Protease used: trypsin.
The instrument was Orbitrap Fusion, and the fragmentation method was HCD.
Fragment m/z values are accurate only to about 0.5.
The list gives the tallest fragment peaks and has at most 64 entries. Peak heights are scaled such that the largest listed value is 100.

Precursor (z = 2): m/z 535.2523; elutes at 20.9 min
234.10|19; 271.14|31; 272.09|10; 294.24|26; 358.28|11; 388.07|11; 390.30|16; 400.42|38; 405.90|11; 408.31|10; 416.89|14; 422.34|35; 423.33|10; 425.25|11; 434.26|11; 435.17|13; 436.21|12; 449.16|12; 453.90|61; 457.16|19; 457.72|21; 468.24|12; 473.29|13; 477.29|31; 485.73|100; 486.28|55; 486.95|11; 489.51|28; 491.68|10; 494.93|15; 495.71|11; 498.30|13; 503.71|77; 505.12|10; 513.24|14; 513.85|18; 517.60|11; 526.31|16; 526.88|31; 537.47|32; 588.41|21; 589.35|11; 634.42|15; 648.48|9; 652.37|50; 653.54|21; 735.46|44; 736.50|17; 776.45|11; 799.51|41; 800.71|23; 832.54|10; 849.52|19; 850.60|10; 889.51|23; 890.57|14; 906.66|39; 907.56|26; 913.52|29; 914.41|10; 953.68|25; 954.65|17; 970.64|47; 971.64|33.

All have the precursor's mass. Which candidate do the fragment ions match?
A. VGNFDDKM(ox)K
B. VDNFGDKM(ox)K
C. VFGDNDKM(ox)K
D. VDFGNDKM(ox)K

A, i.e. VGNFDDKM(ox)K. Matched b and y ion counts: 13 for A, 7 for B, 7 for C and 7 for D.

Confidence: 99%
Peaks accounted for: 271.14 b3; 294.24 y2; 400.42 y6^2; 422.34 y3; 423.33 y3+i; 485.73 y8^2; 526.31 precursor-H2O^2; 537.47 y4; 634.42 y5-H2O; 648.48 b6; 652.37 y5; 653.54 y5+i; 776.45 b7; 799.51 y6; 913.52 y7; 914.41 y7+i; 970.64 y8; 971.64 y8+i